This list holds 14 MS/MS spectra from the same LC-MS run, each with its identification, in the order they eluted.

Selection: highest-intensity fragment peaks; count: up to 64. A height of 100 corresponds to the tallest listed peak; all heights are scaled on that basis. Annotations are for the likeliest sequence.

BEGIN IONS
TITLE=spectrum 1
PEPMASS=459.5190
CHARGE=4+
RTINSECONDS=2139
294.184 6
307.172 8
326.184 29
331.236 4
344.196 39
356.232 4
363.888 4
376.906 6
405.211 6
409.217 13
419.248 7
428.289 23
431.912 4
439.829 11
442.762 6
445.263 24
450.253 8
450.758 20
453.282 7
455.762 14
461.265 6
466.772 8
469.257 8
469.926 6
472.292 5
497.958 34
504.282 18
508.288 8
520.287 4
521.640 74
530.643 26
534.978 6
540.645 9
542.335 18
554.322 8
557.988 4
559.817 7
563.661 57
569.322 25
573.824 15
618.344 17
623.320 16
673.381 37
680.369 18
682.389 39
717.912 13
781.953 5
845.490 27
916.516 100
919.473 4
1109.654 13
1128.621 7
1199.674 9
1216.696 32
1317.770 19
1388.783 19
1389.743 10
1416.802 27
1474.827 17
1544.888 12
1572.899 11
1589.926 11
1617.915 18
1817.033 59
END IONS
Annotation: 331.236 y3 +LAK, 428.289 y4 +P, 542.335 y5 +N, 845.490 y7 +FR, 466.772 y8 2+ +S, 1216.696 y11 +AGR, 682.389 y12 2+ +F, 497.958 y13 3+ +K, 781.953 y14 2+ +A, 521.640 y14 3+, 445.263 y16 4+ +SK, 344.196 b4, 472.292 b5 +K, 569.322 b11 2+, 431.912 b12 3+ +R, 469.926 b13 3+ +N, 1617.915 b15 +PL, 563.661 b16 3+ +A, 1128.621 y10-NH3, 1199.674 y11-NH3, 673.381 y12-H2O 2+, 1474.827 y13-NH3, 1544.888 y14-H2O, 326.184 b4-H2O, 1389.743 b13-H2O
First choice: GSKAKFAGRSFRNPLAK (prob. 0.99)
Cleavages seen: 13 of 16; Protein match: Enolase (Cadr_000013178, A0A5N4DC45); Position in protein: 428-444

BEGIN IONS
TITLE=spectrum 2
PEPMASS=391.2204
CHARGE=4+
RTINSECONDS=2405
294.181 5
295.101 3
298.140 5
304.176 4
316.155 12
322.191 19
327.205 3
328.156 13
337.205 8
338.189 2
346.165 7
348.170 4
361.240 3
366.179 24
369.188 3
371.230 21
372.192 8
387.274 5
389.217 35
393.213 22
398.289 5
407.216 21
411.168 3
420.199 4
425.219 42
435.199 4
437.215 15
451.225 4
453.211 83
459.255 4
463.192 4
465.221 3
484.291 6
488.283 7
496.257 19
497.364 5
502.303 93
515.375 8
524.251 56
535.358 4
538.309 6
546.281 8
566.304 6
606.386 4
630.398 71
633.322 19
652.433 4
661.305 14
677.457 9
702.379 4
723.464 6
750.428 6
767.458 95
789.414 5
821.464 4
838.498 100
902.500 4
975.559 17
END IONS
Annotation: 389.217 y3 +RVD, 502.303 y4 +L, 630.398 y5 +K, 767.458 y6 +H, 838.498 y7 +A, 975.559 y8 +H, 488.283 y8 2+, 372.192 y3-NH3, 484.291 y4-H2O, 750.428 y6-NH3, 821.464 y7-NH3, 298.140 internal LSD-H2O, 316.155 internal LSD, 322.191 internal LHA, 346.165 internal HAH, 366.179 internal DLH, 398.289 internal KLR, 437.215 internal DLHA, 453.211 internal SDLH
First choice: SALSDLHAHKLRVD (prob. 0.99)
Cleavages seen: 6 of 13

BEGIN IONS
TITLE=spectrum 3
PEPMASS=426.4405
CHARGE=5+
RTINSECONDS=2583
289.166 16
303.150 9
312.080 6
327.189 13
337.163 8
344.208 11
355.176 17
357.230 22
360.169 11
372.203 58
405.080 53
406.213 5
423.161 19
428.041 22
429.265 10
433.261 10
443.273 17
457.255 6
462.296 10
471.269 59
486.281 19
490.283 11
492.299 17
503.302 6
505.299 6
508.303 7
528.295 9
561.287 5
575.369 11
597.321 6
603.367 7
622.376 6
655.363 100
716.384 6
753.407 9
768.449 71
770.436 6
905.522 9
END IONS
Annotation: 492.299 y4, 655.363 y5 +Y, 768.449 y6 +L, 357.230 b3 +VTR, 471.269 b4 +N, 337.163 internal QAH, 372.203 internal TRN, 433.261 internal LYR, 457.255 internal QTAR, 490.283 internal LYRG
First choice: VTRNPQTARQAHLYRGIF (prob. 0.90)
Cleavages seen: 5 of 17; Protein match: Pyruvate kinase (Cadr_000026320, A0A5N4CF40); Position in protein: 532-549

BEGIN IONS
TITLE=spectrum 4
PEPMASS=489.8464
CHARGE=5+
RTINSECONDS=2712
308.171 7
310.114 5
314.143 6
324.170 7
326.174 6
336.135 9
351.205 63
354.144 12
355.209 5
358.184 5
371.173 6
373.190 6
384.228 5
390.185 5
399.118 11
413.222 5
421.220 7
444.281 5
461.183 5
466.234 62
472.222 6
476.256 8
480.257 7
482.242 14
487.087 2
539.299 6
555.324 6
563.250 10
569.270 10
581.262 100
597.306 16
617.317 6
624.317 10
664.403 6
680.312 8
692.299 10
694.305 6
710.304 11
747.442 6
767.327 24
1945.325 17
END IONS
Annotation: 351.205 y3 +FKG, 466.234 y4 +D, 581.262 y5 +D, 710.304 y6 +E, 767.327 y7 +G, 354.144 b3 +DTH, 482.242 b4 +K, 569.270 b5 +S, 563.250 y5-H2O, 692.299 y6-H2O, 336.135 b3-H2O, 680.312 b6-H2O
First choice: DTHKSEIAHRFKDLGEDDFKG (prob. 0.90)
Cleavages seen: 8 of 20; Protein match: Albumin (Cadr_000001877, A0A5N4EFP0); Position in protein: 25-45

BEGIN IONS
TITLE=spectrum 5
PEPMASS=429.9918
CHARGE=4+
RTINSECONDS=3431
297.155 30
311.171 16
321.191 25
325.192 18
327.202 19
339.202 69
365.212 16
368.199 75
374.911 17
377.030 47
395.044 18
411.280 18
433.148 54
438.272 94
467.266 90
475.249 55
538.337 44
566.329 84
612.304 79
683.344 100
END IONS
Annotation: 475.249 y3 +RYH, 612.304 y4 +H, 683.344 y5 +A, 339.202 b3 +(pyro)-QKV, 438.272 b4 +V, 566.329 b6 +AG, 321.191 b3-H2O, 538.337 a6, 327.202 internal VVAG
First choice: (pyro)-QKVVAGVANALAHRYH (prob. 0.90)
Cleavages seen: 6 of 15

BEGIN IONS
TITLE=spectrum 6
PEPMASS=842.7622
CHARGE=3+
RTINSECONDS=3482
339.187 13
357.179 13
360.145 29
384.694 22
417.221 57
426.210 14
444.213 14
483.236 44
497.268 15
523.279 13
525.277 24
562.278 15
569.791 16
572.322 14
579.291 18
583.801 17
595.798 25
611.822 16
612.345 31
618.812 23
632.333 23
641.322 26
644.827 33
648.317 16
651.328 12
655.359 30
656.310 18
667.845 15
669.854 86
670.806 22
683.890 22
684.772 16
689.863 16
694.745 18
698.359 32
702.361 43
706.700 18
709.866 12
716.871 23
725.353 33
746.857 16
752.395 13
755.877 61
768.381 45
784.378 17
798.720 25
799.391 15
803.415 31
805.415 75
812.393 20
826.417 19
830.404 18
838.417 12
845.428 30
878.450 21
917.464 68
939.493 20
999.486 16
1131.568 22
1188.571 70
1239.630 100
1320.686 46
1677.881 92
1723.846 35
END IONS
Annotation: 417.221 y4, 702.361 y6 +ER, 803.415 y7 +T, 917.464 y8 +N, 1131.568 y10 +DV, 1188.571 y11 +G, 648.317 b5, 939.493 b7 +YK, 569.791 b9 2+ +QA, 1239.630 b10 +T, 669.854 b11 2+ +V, 698.359 b12 2+ +G, 755.877 b13 2+ +D, 805.415 b14 2+ +V, 1723.846 b15 +N, 999.486 y9-NH3, 525.277 b8-H2O 2+, 1320.686 b11-H2O, 689.863 b12-NH3 2+, 746.857 b13-H2O 2+, 444.213 internal VNTE
First choice: FIYSHYKQATVGDVNTERPGML (prob. 0.90)
Cleavages seen: 11 of 21; Protein match: Acyl-CoA-binding protein (Cadr_000006694, A0A5N4E7I5); Position in protein: 27-48

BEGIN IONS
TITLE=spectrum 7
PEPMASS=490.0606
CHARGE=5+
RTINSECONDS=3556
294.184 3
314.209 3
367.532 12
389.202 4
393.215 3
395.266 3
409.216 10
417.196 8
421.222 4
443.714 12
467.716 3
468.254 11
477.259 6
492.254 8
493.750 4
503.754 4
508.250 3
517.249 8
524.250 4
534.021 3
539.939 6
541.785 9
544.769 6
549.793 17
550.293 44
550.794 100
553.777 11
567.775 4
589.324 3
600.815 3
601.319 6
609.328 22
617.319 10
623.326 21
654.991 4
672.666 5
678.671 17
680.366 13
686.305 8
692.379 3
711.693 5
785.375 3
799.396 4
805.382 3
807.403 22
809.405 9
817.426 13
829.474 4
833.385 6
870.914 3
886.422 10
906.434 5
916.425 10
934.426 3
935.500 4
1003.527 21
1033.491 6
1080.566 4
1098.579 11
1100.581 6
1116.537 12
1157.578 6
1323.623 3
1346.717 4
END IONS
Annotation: 294.184 y2 +KF, 609.328 y5 +SLD, 680.366 y6 +A, 817.426 y7 +H, 1003.527 y9 +SV, 1100.581 y10 +P, 550.794 y10 2+, 367.532 y10 3+, 601.319 y11 2+ +T, 809.405 y15 2+, 539.939 y15 3+, 654.991 y18 3+ +AHH, 678.671 y19 3+ +A, 711.693 y20 3+ +V, 314.209 b3 +LVT, 829.474 b8, 1098.579 b11 +PGD, 549.793 b11 2+, 623.326 b12 2+ +F, 493.750 y9-NH3 2+, 541.785 y10-H2O 2+, 395.266 b4-H2O, 1080.566 b11-H2O, 421.222 internal PSVH
First choice: LVTVAAHHPGDFTPSVHASLDKF (prob. 0.99)
Cleavages seen: 12 of 22

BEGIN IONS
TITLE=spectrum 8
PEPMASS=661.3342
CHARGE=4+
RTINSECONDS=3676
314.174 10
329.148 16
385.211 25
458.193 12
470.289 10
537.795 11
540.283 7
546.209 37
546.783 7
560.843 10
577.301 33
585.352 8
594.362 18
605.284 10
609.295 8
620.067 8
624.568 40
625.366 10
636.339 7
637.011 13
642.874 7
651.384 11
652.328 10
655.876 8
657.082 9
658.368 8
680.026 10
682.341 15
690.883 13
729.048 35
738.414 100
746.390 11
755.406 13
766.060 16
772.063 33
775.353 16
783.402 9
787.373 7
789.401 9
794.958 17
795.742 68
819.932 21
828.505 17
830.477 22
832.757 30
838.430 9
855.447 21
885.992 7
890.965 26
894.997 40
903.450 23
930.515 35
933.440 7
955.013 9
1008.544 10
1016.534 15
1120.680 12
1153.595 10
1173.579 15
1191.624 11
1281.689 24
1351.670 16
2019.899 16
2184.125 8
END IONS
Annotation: 546.209 y5, 775.353 y7 +TK, 903.450 y8 +K, 1016.534 y9 +L, 1153.595 y10 +H, 577.301 y10 2+, 1281.689 y11 +K, 690.883 y12 2+ +V, 755.406 y13 2+ +E, 819.932 y14 2+ +E, 855.447 y15 2+ +A, 890.965 y16 2+ +A, 955.013 y17 2+ +K, 637.011 y17 3+, 680.026 y18 3+ +E, 729.048 y19 3+ +F, 772.063 y20 3+ +E, 795.742 y21 3+ +A, 838.430 y22 3+ +Q, 329.148 b3 +(ac)-SQA, 458.193 b4 +E, 933.440 b8, 657.082 precursor-NH3 4+
First choice: (ac)-SQAEFEKAAEEVKHLKTKPADDE (prob. 0.99)
Cleavages seen: 17 of 22; Protein match: Acyl-CoA-binding protein (Cadr_000006694, A0A5N4E7I5); Position in protein: 2-24

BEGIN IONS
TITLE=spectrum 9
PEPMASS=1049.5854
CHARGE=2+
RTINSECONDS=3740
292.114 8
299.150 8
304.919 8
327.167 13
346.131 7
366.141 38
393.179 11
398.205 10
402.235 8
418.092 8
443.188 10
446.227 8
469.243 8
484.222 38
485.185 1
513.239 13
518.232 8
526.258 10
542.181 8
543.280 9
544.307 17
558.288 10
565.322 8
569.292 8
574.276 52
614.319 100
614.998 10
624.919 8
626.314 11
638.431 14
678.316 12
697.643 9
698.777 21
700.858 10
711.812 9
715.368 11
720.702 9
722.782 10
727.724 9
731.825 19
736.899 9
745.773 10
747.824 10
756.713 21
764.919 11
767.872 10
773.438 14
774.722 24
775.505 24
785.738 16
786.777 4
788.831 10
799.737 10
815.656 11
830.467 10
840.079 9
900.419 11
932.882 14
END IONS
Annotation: 402.235 y4, 614.319 y6 +PD, 715.368 y7 +T, 638.431 b6, 775.505 b7 +H
First choice: VVVLARHFGKEFTPDLQAA (prob. 0.90)
Cleavages seen: 5 of 18

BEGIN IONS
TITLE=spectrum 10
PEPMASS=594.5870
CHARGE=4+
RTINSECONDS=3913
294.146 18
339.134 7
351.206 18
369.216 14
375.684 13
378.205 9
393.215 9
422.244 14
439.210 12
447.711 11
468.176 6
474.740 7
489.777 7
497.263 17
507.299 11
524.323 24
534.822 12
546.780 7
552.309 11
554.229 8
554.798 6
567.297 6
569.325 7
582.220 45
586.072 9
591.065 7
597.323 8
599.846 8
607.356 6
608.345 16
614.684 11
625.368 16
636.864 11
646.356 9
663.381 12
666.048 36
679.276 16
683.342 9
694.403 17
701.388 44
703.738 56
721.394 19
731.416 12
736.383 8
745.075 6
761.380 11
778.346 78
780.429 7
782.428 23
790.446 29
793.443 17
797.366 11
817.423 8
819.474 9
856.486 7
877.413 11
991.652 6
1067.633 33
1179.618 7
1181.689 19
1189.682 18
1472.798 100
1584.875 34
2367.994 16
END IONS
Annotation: 790.446 y7, 552.309 y10 2+ +EAI, 534.822 b10 2+, 608.345 b11 2+ +F, 636.864 b12 2+ +G, 701.388 b13 2+ +E, 1472.798 b14 +A, 793.443 b15 2+ +I, 614.684 b17 3+ +KQ, 666.048 b19 3+ +PG, 703.738 b20 3+ +I, 599.846 b11-NH3 2+, 369.216 internal PGIT
First choice: LGGVKVERQTFGEAIKQPGITF (prob. 0.90)
Cleavages seen: 9 of 21; Protein match: Cathepsin D (Cadr_000030493, A0A5N4BY99); Position in protein: 167-188

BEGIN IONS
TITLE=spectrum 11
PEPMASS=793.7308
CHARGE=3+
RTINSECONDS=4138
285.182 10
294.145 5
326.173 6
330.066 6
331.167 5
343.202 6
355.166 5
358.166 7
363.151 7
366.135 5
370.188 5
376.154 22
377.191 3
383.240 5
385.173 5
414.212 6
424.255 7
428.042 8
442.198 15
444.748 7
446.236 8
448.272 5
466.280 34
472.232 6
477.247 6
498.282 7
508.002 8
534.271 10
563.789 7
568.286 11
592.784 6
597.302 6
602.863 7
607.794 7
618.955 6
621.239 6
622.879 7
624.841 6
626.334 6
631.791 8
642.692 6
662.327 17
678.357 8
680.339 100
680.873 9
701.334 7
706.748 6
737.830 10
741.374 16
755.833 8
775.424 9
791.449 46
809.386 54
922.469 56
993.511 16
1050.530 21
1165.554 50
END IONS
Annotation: 680.339 y6, 809.386 y7 +E, 922.469 y8 +L, 993.511 y9 +A, 1050.530 y10 +G, 466.280 b4, 678.357 b6 +PD, 791.449 b7 +L, 444.748 b8 2+ +P, 662.327 y6-H2O, 737.830 y13-NH3 2+, 448.272 b4-H2O, 331.167 b6-NH3 2+, 326.173 internal LPD, 376.154 internal PYD, 477.247 internal LEPH
First choice: KHSLPDLPYDYGALEPHINAE (prob. 0.90)
Cleavages seen: 9 of 20; Protein match: Superoxide dismutase (MnSOD, A0A0E3Z5I3); Position in protein: 25-45

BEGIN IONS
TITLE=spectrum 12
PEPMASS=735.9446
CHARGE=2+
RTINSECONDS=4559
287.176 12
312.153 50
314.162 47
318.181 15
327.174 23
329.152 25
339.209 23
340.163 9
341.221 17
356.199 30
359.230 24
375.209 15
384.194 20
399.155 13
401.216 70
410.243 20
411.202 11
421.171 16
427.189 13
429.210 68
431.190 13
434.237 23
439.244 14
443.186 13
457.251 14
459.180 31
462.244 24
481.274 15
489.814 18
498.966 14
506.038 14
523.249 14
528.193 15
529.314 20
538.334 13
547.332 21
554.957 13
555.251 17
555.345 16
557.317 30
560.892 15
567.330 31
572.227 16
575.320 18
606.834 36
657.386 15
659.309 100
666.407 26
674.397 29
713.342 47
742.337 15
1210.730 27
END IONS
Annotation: 359.230 y3 +QVL, 555.345 y5 +PV, 1210.730 y13, 318.181 b3 +FLG, 375.209 b4 +G, 575.320 b6 +SI, 674.397 b7 +V, 341.221 y3-H2O, 538.334 y5-NH3, 557.317 b6-H2O
First choice: FLGGSIVKGGPVQVL (prob. 0.98)
Cleavages seen: 7 of 14; Protein match: Methanethiol oxidase (Cadr_000024834, A0A5N4CMP5); Position in protein: 405-419

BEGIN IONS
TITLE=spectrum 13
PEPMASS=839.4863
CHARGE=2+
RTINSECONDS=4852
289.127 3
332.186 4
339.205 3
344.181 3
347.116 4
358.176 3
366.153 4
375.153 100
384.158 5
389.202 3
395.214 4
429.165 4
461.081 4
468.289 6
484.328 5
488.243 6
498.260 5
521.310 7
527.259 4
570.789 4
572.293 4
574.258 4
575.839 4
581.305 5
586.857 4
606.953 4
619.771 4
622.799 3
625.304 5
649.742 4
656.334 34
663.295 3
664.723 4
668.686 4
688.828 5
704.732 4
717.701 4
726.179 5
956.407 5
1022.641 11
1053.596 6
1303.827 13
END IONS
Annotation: 375.153 y4, 488.243 y5 +L, 656.334 y7 +PA, 484.328 b4, 1022.641 b10, 1303.827 b13 +PAL, 586.857 b12-H2O 2+
First choice: TRLLPALASVPALPSDG (prob. 0.90)
Cleavages seen: 4 of 16; Protein match: N-acyl-aliphatic-L-amino acid amidohydrolase (Cadr_000020409, A0A5N4CZ11); Position in protein: 392-408

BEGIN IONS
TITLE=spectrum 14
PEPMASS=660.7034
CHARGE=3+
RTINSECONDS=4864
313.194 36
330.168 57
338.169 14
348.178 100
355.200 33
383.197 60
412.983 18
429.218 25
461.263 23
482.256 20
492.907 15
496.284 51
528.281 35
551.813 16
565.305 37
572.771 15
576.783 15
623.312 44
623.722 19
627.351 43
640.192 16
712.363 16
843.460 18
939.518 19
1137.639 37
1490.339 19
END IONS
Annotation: 348.178 y3 +SEL, 461.263 y4 +L, 843.460 y8, 528.281 b5, 627.351 b6 +V, 1137.639 b11, 330.168 y3-H2O, 355.200 internal ASVP, 383.197 internal PDGL
First choice: VVNTNVPRASVPDGLLSEL (prob. 0.90)
Cleavages seen: 5 of 18; Protein match: Macrophage migration inhibitory factor (Cadr_000028313, A0A5N4C8Q5); Position in protein: 5-23

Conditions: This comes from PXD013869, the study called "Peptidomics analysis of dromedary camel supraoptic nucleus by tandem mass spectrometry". Sample from Camelus dromedarius. Sample conditions: run type: fraction series; material: supraoptic nucleus; setting: winter; extract: aqueous 2,5-dihydroxybenzoic acid extract, C18 HPLC fraction. Peptides analyzed as is, no protease digest. The instrument used was impact HD.